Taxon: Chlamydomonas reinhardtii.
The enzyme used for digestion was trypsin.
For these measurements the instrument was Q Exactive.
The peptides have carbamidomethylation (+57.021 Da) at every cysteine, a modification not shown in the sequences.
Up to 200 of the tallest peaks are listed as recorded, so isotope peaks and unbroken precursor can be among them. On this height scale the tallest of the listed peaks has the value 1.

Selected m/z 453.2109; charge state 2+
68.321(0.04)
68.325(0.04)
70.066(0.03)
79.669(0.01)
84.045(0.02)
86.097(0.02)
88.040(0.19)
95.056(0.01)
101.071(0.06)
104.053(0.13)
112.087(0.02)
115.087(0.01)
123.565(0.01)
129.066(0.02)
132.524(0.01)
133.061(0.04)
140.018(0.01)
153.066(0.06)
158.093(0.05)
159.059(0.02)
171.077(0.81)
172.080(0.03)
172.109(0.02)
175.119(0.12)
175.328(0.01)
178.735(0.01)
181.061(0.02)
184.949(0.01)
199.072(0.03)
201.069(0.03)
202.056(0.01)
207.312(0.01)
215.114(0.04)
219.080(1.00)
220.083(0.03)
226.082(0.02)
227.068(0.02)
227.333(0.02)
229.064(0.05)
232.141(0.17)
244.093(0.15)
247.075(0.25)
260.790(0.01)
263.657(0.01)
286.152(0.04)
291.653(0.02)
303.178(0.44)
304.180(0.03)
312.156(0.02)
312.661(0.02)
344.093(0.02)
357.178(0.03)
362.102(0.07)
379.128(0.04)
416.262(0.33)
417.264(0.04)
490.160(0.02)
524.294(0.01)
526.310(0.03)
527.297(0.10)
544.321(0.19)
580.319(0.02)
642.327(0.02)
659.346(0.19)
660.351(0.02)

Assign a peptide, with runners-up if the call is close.
DMDQIAGR
Assignment confidence: 99%

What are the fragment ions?
219.080 → a2
303.178 → y3
416.262 → y4
247.075 → b2
659.346 → y6
88.040 → a1
544.321 → y5
232.141 → y2
244.093 → internal DQ
104.053 → Imm-M
175.119 → y1
527.297 → y5-NH3
362.102 → b3
101.071 → Imm-Q
158.093 → y1-NH3
229.064 → b2-H2O
286.152 → y3-NH3
215.114 → y2-NH3
417.264 → y4 M+1
220.083 → a2 M+1
357.178 → internal DQI
304.180 → y3 M+1
112.087 → Imm-R-NH3
129.066 → internal AG
642.327 → y6-NH3
490.160 → b4
86.097 → Imm-L/I
84.045 → Imm-Q-NH3
660.351 → y6 M+1
344.093 → b3-H2O

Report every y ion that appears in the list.
y1, y2, y3, y4, y5 and y6.

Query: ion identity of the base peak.
The signal at m/z 219.080 is annotated a2: the first 2 residues (DM), charge 1+, minus CO.

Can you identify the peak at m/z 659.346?
The identity of the m/z 659.346 peak is y6: the last 6 residues (DQIAGR), charge 1+.